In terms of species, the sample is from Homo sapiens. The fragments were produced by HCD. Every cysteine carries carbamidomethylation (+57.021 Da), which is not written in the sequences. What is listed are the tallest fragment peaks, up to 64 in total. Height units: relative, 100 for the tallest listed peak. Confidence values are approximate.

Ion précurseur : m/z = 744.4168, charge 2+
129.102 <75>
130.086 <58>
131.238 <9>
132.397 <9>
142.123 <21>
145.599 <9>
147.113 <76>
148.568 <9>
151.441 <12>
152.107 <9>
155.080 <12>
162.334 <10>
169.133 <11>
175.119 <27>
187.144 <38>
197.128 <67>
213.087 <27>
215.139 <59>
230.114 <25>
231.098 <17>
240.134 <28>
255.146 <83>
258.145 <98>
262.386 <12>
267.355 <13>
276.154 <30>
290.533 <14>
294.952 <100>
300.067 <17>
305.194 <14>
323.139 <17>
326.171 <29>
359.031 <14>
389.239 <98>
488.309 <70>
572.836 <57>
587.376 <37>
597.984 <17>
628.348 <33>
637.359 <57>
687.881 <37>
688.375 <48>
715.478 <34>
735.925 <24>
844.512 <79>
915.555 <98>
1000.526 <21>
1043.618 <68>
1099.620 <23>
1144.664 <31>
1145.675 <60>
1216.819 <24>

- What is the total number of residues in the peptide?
  Peptide length = 13 residues.

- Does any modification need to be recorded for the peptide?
  None to report.

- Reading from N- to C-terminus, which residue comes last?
  Lysine (K).

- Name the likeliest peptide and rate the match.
  LTETQAEKVVLEK
Estimated confidence: 99%

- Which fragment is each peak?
  147.11: y1
276.15: y2
389.24: y3
488.31: y4
587.38: y5
715.48: y6
844.51: y7
915.56: y8
1043.62: y9
1144.66: y10
572.84: y10++
637.36: y11++
687.88: y12++
215.14: b2
1000.53: b9
1099.62: b10
129.10: y1-H2O
130.09: y1-NH3
258.15: y2-H2O
628.35: y11-H2O++
197.13: b2-H2O
326.17: b3-H2O
187.14: a2
213.09: internal TE-H2O
230.11: internal TQ
231.10: internal TE

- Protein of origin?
  Golgi-associated PDZ and coiled-coil motif-containing protein (GOPC, Q9HD26), residues 105 to 117.

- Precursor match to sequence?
  The computed m/z is 744.4194; the error is therefore -3.5 ppm.

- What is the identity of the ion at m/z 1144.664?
  m/z 1144.664 corresponds to y10, i.e. the last 10 residues (TQAEKVVLEK), charge 1+.

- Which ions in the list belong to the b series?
  b2, b9 and b10.